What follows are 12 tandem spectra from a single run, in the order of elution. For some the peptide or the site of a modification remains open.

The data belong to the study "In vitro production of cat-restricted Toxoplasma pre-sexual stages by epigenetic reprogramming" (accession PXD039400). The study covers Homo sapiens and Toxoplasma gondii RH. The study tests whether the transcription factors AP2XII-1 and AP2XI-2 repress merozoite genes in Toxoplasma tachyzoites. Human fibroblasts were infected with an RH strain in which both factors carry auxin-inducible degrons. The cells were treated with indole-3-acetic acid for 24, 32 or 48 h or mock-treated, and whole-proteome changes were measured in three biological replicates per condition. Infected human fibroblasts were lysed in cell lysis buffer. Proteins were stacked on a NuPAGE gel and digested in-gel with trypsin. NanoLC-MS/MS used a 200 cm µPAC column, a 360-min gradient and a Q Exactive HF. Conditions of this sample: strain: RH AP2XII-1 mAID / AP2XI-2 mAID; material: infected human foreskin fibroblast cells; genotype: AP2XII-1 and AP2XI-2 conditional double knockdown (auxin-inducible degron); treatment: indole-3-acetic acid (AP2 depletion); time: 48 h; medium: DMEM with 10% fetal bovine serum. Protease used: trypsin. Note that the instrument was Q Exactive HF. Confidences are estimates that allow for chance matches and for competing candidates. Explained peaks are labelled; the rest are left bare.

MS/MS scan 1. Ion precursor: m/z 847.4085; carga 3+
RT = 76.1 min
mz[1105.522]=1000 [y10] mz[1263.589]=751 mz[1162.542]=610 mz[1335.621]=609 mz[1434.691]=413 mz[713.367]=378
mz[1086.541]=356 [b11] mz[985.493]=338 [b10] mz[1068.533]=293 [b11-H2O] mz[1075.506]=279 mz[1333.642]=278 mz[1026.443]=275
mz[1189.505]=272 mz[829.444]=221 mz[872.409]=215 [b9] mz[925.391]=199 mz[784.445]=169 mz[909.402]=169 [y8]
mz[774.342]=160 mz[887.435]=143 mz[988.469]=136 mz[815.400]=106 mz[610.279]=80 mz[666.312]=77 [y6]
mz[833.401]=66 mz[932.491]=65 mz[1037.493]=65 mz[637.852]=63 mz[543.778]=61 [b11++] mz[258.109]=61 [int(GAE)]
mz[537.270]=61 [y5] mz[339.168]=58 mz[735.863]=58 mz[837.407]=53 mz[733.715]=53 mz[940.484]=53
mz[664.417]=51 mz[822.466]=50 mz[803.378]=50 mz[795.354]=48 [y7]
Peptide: KGAESVNEGLTISM(+15.99)PVNEETGMTK via the M+2 peak
Certainty: 0.90
Other contenders: none in contention
Modifications: oxidation on M14 | Elemental formula: C104H176N28O41S2 | Intensity explained: 32% | Taxon: Toxoplasma gondii

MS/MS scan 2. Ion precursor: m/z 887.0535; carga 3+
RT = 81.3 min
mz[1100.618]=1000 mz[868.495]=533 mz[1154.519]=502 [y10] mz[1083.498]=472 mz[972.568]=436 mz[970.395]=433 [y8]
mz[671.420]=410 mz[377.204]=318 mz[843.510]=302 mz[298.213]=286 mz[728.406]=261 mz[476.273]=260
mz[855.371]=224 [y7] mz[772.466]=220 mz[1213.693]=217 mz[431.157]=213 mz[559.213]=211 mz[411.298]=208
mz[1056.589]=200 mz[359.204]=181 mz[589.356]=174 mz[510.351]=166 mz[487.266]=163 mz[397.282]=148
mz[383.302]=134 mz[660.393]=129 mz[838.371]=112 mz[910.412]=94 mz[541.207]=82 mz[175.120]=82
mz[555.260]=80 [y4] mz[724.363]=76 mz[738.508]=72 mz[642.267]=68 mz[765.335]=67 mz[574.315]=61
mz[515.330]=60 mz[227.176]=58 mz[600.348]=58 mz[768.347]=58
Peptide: QTEEEEKEDEASVALDNADFC(+57.02)TK via the M+1 peak
Certainty: 0.60
Other contenders: another sequence or form (prob. 0.40)

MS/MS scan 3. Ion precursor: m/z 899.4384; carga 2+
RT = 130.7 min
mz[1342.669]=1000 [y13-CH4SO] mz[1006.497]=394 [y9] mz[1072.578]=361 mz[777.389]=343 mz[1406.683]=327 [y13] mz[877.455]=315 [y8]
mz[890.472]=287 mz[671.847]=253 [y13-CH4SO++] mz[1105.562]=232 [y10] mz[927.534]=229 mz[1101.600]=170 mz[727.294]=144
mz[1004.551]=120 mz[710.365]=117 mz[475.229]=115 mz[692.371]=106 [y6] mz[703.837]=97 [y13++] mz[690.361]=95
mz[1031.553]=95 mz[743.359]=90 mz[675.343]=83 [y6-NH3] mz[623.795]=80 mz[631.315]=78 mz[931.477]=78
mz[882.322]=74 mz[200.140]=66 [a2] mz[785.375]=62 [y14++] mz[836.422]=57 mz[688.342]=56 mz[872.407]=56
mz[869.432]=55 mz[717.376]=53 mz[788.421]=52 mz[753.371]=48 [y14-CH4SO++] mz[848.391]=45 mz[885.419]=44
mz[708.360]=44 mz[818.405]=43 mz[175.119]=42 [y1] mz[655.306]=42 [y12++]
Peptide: NIYPGM(+15.99)VEGQGEALFR via the M+1 peak
Certainty: 0.85
Other contenders: NIYP(+15.99)GMVEGQGEALFR via the M+1 peak (prob. 0.10)
Localization is not certain.
Modifications: oxidation on M6 | Elemental formula: C79H121N21O25S | Intensity explained: 51% | Taxon: Toxoplasma gondii

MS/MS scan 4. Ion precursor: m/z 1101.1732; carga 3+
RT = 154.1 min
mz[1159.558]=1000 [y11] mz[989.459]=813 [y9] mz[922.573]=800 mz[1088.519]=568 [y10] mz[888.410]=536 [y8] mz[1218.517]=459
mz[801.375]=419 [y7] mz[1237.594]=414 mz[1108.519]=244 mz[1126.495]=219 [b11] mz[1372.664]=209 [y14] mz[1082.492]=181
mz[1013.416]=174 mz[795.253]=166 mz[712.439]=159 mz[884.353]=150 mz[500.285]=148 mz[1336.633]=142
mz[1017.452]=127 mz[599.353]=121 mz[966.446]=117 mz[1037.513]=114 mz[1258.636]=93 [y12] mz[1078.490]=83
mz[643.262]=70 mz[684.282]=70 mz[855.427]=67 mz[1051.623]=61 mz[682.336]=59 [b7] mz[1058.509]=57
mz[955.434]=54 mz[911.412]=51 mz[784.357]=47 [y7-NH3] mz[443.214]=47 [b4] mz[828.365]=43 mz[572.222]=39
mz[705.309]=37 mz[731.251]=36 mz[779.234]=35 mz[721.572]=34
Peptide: EIEAPAAEDEAEAEISDASGGVAVTSPAAEEER via the M+1 peak
Certainty: 0.90
Other contenders: none in contention
Modifications: none | Elemental formula: C135H214N36O60 | Intensity explained: 49% | Taxon: Toxoplasma gondii

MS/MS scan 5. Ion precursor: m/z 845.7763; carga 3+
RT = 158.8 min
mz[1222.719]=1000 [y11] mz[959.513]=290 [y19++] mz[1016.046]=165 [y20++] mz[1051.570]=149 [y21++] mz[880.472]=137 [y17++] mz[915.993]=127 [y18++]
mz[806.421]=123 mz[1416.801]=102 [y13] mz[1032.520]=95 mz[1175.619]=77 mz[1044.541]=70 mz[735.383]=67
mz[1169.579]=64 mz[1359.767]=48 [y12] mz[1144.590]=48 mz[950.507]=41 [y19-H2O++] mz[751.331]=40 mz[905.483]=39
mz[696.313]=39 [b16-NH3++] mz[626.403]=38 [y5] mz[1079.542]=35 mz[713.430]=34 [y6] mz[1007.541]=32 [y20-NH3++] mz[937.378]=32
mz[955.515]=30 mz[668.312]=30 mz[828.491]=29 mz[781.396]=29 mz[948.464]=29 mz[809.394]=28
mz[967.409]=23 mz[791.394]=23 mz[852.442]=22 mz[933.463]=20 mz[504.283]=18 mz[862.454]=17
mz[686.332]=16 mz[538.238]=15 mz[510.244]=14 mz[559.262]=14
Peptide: DSASAALSAGSQAGHPGELLSPQILR via the M+2 peak
Certainty: 0.90
Other contenders: none in contention
Modifications: none | Elemental formula: C107H177N33O38 | Intensity explained: 68%

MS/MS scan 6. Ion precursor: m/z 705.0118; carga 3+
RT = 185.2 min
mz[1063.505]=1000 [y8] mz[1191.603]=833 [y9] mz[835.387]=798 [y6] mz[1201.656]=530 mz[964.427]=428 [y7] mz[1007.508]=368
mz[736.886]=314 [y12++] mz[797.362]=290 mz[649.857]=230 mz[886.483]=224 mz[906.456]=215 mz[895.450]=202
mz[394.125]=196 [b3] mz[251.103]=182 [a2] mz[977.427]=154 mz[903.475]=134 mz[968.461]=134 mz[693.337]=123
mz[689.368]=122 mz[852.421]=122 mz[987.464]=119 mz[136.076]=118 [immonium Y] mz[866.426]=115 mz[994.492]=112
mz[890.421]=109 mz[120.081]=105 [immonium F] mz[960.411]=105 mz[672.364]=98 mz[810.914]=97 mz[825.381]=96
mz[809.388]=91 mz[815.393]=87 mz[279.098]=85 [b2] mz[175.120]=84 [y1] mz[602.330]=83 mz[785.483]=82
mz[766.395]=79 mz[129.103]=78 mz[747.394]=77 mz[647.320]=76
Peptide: DYDVFPAIKVEPQQFC(+57.02)R via the M+1 peak
Certainty: 0.99
Other contenders: none in contention
Modifications: carbamidomethylation on C16 | Elemental formula: C96H142N24O28S | Intensity explained: 49% | Taxon: Toxoplasma gondii

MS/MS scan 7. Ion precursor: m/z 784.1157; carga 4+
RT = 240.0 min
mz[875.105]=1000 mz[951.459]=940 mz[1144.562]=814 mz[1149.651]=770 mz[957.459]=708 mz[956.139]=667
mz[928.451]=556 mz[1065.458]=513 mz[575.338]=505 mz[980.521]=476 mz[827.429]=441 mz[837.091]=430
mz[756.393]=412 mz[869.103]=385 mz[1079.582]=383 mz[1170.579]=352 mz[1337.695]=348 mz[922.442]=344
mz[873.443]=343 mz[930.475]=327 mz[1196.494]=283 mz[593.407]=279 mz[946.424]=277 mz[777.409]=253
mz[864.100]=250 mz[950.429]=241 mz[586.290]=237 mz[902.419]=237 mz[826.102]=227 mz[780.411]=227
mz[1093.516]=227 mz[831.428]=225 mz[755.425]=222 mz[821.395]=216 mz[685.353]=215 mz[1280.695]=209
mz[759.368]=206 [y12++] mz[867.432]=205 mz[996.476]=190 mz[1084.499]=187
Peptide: DHLVTMHDVLDAMHVYDSTRDETYLR via the M+1 peak
Certainty: 0.40
Other contenders: another sequence or form (prob. 0.60)

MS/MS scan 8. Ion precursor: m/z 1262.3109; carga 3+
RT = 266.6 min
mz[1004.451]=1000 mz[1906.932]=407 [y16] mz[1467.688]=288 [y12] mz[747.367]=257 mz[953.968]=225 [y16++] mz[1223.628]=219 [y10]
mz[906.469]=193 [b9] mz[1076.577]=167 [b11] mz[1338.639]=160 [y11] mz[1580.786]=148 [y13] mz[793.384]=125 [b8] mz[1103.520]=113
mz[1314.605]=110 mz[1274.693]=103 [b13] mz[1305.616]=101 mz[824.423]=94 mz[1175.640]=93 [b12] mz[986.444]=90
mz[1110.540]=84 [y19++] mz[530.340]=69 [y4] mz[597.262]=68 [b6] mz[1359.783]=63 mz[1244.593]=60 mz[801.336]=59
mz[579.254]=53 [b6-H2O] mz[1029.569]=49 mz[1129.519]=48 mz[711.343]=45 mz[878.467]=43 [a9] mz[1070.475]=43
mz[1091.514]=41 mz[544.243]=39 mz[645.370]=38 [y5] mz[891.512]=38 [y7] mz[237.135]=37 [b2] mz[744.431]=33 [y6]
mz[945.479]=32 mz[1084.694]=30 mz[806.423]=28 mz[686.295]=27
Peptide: VHSEGSPVIVAVVNSSPTDPQTIEDSMNFVDNLKR via the M+3 peak
Certainty: 0.85
Other contenders: another sequence or form (prob. 0.15)
Modifications: none | Elemental formula: C162H261N45O57S | Intensity explained: 53%

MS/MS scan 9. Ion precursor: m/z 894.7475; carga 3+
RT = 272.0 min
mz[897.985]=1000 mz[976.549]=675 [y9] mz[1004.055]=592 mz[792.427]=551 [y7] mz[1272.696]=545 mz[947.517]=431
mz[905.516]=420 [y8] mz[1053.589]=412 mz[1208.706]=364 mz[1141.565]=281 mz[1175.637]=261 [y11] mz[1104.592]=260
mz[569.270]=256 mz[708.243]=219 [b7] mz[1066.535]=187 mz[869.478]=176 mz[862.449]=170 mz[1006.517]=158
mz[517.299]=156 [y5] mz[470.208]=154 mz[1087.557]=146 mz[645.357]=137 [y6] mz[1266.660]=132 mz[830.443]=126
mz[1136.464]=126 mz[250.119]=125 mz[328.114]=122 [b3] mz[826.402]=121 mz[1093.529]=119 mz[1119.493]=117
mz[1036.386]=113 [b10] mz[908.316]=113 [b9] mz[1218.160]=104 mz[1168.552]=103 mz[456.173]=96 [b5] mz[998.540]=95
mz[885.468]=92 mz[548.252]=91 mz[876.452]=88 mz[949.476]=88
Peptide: DPDAGIDEAQVEQDAQALFQAGELK plus an aluminium ion in place of three protons (+23.958 Da), site not determined
Certainty: 0.90
Other contenders: none in contention
Taxon: Homo sapiens

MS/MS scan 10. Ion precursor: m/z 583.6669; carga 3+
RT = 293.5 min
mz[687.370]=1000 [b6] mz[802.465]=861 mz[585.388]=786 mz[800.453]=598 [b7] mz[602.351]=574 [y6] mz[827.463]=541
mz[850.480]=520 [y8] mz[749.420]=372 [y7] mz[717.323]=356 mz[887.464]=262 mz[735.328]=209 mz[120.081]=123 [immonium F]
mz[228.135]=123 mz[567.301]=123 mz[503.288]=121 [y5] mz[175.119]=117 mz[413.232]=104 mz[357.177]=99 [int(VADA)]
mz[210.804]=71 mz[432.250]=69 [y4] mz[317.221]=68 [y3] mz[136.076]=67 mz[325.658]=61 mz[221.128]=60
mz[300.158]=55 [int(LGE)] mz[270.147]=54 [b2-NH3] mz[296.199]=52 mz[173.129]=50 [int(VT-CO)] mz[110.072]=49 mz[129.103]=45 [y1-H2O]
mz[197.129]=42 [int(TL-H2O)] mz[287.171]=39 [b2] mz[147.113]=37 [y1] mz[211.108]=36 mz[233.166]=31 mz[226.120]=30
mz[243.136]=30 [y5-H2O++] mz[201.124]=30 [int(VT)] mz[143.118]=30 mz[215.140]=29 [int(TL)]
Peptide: TK(+57.02)TLGEIVTFVADAVK
Certainty: 0.70
Other contenders: another sequence or form (prob. 0.30)

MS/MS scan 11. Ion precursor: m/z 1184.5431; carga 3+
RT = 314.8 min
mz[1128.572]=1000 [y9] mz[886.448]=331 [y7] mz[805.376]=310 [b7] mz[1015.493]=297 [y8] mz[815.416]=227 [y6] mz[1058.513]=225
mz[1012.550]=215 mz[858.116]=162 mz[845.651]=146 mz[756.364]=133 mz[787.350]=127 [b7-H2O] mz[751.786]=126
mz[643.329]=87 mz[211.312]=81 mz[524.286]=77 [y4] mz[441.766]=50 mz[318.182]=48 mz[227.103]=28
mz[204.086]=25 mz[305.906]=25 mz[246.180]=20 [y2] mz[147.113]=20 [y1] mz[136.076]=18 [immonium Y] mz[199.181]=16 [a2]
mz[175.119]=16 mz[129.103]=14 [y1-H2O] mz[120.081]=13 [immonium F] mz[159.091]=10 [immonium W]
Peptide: ILDYDGQIADGWQC(+57.02)PMTNDEVLEAYQFMVK via the M+2 peak
Certainty: 0.80
Other contenders: ILDYDGQIADGWQC(+57.02)PMTN(+0.98)DEVLEAYQFMVK via the M+1 peak (prob. 0.05); another sequence or form (prob. 0.15)
The extra dalton could be deamidation or an isotope peak.

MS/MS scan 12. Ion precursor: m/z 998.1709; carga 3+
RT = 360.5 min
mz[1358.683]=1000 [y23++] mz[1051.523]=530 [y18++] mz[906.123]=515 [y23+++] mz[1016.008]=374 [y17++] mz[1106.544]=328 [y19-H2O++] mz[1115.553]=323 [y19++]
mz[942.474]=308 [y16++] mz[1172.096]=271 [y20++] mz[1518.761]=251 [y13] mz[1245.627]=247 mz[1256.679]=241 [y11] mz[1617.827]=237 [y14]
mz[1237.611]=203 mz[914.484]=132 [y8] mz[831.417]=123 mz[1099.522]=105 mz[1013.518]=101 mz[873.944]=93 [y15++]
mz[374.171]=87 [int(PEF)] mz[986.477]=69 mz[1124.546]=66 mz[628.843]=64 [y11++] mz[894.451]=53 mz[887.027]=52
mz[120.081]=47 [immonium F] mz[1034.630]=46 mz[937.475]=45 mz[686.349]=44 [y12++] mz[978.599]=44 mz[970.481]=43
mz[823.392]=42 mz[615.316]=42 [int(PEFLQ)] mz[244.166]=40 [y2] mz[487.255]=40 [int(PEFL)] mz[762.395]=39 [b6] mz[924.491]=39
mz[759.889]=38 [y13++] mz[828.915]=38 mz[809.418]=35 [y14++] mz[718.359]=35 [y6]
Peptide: FQPEFLQAFHEVFDSVRPVLC(+57.02)SNPK via the M+1 peak
Certainty: 0.90
Other contenders: FQ(+0.98)PEFLQAFHEVFDSVRPVLC(+57.02)SNPK (prob. 0.05)
The extra dalton could be deamidation or an isotope peak.
Modifications: carbamidomethylation on C21 | Elemental formula: C138H203N35O38S | Intensity explained: 80%